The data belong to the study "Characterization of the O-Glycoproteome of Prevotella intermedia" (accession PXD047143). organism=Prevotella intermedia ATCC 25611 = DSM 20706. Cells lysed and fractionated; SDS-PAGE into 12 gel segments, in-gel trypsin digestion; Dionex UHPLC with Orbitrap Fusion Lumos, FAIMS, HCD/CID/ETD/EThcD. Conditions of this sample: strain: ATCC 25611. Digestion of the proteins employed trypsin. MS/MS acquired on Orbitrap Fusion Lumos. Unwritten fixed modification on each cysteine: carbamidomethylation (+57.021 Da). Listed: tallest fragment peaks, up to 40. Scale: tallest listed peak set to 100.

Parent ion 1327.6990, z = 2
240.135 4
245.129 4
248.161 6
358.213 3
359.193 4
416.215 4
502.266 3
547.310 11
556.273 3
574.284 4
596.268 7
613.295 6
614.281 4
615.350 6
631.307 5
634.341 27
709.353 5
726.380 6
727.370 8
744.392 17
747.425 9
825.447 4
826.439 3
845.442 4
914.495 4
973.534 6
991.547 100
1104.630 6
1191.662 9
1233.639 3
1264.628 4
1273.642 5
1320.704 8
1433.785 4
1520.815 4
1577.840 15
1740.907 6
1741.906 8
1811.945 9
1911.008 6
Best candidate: GLSATSNIVAYGSIESIPFISGLETK
Estimated confidence: secure, 98%
Modified residues: none
Calculated monoisotopic mass: 2653.3851 Da
Matched intensity: 90%
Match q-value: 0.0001
Neutral mass: 2653.383 Da
Order not shown by the fragments: G1-N7, P18-F19, G22-E24, T25-K26
Labelled peaks:
240.135 → b3-H2O
245.129 → PF internal
248.161 → y2
358.213 → IPF internal
359.193 → y3-H2O
416.215 → TSNI internal
502.266 → PFISG internal
547.310 → y5
613.295 → b7-H2O
614.281 → b7-NH3
615.350 → PFISGL internal
631.307 → b7
634.341 → y6
726.380 → b8-H2O
727.370 → b8-NH3
744.392 → b8
747.425 → y7
825.447 → b9-H2O
914.495 → b10
973.534 → y9-H2O
991.547 → y9
1104.630 → y10
1191.662 → y11
1233.639 → y24-H2O 2+
1320.704 → y12
1433.785 → y13
1520.815 → y14
1577.840 → y15
1740.907 → y16
1741.906 → y16 iso1
1811.945 → y17
1911.008 → y18